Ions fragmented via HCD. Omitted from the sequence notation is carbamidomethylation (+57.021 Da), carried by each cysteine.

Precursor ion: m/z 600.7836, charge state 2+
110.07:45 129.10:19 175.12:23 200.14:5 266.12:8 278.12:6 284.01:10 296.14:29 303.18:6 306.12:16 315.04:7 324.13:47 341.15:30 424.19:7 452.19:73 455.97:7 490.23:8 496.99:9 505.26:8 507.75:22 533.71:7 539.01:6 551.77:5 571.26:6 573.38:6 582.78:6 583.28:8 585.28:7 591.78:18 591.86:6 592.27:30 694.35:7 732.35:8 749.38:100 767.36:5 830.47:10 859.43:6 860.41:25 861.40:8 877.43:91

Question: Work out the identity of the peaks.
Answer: 749.38: y6+ | 877.43: y7+ | 452.19: b4+ | 324.13: b3+ | 110.07: immonium H | 592.27: parent-NH3++ | 296.14: a3+ | 860.41: y7-NH3+ | 175.12: y1+ | 507.75: y8++ | 591.78: parent-H2O++ | 306.12: b3-H2O+ | 505.26: y4+ | 266.12: internal-HQ | 732.35: y6-NH3+ | 424.19: a4+ | 585.28: y5-NH3+ | 303.18: y2+

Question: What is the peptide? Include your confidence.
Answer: [Acetyl]-GSHQFPAMQR - firm

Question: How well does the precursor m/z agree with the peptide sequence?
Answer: theoretical_mz=600.7826; error=+1.7 ppm.

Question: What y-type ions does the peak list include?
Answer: y1, y2, y4, y6, y7 and y8.